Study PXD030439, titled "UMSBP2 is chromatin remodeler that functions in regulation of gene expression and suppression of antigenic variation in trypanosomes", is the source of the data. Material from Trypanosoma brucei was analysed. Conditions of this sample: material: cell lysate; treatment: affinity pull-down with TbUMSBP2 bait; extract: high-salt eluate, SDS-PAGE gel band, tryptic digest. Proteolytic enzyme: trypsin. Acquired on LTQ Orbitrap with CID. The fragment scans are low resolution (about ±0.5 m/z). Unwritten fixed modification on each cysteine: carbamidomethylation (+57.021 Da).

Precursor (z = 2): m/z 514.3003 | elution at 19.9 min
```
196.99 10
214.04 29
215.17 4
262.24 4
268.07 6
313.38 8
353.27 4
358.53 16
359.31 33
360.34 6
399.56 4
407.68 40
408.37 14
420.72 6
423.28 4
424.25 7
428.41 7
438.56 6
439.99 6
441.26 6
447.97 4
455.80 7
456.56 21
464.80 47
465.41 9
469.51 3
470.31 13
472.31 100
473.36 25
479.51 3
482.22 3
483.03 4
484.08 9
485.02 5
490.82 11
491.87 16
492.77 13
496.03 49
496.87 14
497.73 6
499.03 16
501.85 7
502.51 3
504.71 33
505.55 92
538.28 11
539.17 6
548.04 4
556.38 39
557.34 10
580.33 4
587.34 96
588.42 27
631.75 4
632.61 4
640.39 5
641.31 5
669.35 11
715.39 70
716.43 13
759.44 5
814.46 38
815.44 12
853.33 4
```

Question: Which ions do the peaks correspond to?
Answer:
  262.24 y2 +SR
  359.31 y3 +P
  472.31 y4 +L
  587.34 y5 +D
  715.39 y6 +K
  358.53 y6^2
  814.46 y7 +V
  407.68 y7^2
  464.80 y8^2 +N
  214.04 b2 +VN
  441.26 b4 +VK
  556.38 b5 +D
  669.35 b6 +L
  196.99 b2-NH3
  423.28 b4-H2O
  424.25 b4-NH3
  538.28 b5-H2O
  505.55 parent-H2O^2
  360.34 y3 iso1
  473.36 y4 iso1
  557.34 b5 iso1
  588.42 y5 iso1
  716.43 y6 iso1
  815.44 y7 iso1

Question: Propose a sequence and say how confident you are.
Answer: {"VNVKDLPSR": 0.99}

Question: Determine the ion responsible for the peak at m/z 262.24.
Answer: The m/z 262.24 peak is y2, meaning the last 2 residues (SR), charge 1+.

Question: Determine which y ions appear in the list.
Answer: y2, y3, y4, y5, y6, y7 and y8.

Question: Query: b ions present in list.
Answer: b2, b4, b5 and b6.